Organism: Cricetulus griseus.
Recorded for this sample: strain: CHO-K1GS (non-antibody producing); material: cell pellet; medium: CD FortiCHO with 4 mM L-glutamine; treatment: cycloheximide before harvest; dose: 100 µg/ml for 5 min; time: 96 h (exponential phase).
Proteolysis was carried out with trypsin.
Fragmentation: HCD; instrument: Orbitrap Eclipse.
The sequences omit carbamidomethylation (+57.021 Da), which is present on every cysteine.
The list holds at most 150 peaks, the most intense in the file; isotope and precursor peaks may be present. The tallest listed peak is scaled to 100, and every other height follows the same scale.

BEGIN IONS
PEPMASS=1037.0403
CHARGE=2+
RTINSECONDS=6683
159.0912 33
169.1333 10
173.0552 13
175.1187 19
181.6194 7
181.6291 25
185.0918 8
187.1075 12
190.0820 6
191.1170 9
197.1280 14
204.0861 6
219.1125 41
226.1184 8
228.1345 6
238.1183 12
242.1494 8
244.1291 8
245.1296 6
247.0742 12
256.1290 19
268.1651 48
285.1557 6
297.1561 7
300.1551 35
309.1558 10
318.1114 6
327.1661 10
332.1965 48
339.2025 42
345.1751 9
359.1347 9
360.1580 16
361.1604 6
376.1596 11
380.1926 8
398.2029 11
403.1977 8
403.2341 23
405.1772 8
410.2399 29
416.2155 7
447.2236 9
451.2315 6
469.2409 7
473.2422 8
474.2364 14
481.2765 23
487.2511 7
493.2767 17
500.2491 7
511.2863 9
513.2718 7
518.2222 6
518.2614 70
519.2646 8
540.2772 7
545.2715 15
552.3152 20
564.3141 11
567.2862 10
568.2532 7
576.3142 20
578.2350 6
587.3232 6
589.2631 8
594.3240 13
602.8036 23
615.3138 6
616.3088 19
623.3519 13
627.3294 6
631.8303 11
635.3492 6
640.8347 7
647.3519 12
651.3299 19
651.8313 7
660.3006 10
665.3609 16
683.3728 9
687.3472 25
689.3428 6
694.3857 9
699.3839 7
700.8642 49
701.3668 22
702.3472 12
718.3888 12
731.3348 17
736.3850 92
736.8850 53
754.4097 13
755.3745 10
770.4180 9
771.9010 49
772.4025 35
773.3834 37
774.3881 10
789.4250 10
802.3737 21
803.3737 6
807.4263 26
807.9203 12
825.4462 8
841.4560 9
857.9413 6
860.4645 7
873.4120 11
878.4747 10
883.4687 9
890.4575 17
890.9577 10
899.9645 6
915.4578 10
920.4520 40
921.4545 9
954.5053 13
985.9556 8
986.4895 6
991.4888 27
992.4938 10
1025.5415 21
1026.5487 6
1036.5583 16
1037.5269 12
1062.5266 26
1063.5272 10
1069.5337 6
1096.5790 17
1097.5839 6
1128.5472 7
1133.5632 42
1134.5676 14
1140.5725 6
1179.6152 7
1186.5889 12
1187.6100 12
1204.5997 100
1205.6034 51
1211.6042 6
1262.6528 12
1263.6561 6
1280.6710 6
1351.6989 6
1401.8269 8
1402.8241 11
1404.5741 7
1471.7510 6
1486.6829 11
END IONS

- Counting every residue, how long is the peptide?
  The peptide has 23 residues.

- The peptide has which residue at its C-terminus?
  Proline, symbol P.

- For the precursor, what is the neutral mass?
  Computed: 2072.066 Da. Method: (m/z − 1.00728) × 2.

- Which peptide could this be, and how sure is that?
  AFLADPSAFAAAAPVAAATTAAP
Confidence: 0.99

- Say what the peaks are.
  187.11 y_2; 191.12 a_2; 219.11 b_2; 226.12 int(AAT-H2O); 238.12 int(PSA-H2O); 242.15 int(VAA); 244.13 int(AAT); 256.13 int(PSA); 268.17 int(APV); 285.16 int(AAAA); 300.16 int(LAD); 332.20 b_3; 339.20 int(AAPV); 345.18 int(AATT); 403.20 int(PSAF); 403.23 b_4; 410.24 int(PVAAA); 447.22 int(FLAD); 474.24 int(PSAFA); 500.25 b_5-H2O; 511.29 int(PVAAAT); 513.27 y_6-H2O; 518.26 b_5; 519.26 b_5 M+1; 545.27 int(PSAFAA); 587.32 a_6; 615.31 b_6; 702.35 b_7; 754.41 y_9-H2O; 755.37 b_8-H2O; 773.38 b_8; 774.39 b_8 M+1; 920.45 b_9; 921.45 b_9 M+1; 991.49 b_10; 992.49 b_10 M+1; 1062.53 b_11; 1063.53 b_11 M+1; 1133.56 b_12; 1134.57 b_12 M+1; 1186.59 b_13-H2O; 1204.60 b_13; 1205.60 b_13 M+1; 1471.75 b_16

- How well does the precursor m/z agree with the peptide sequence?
  m/z (calc) = 1037.0362; error = +3.9 ppm.